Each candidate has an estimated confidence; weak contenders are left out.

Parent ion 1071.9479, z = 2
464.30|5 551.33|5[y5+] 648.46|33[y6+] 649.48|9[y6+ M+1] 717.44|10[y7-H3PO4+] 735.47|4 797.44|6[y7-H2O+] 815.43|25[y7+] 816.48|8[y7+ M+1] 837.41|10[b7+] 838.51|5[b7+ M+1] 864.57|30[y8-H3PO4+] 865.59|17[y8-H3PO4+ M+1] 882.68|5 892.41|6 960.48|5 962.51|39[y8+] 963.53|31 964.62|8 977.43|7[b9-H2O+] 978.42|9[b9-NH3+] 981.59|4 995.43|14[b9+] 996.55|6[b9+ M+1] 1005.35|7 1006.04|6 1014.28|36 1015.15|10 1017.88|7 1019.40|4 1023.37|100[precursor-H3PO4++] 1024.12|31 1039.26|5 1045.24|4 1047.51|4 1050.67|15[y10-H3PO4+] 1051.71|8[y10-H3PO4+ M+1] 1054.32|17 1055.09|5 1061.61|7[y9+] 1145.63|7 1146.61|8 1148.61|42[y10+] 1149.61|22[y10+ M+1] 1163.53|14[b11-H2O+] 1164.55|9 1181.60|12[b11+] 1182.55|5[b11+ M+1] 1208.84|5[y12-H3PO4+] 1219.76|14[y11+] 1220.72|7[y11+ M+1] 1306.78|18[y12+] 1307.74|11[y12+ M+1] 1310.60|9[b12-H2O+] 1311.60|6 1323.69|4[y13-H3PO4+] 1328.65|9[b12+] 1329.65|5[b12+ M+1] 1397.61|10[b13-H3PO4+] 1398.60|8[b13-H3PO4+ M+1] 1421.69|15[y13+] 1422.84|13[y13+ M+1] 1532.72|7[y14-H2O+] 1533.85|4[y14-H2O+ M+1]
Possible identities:
1. FDSNEEDSASVFS(+79.97)PSFGLK [80%]
2. FDSNEEDSASVFSPS(+79.97)FGLK [15%]
Observed mass: 2141.881 Da

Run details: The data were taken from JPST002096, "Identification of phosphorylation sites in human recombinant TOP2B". Organism: Homo sapiens. In vitro kinase assay, SDS-PAGE, TOP2B band excised; in-gel reduction (TCEP), alkylation (iodoacetamide), trypsin digestion; nano C18 LC, 60 min gradient; LTQ-Orbitrap Velos Pro, positive mode, top-10 data-dependent CID; Mascot phosphosite search. Conditions of this sample: strain: HEK293 (protein source); material: recombinant deubiquitinated TOP2B protein, gel band; method: nano C18 LC-MS/MS, LTQ-Orbitrap Velos Pro, CID top-10. Enzymatic digestion was performed using trypsin. Frag. method: CID. Fragment tolerance: 0.5 m/z.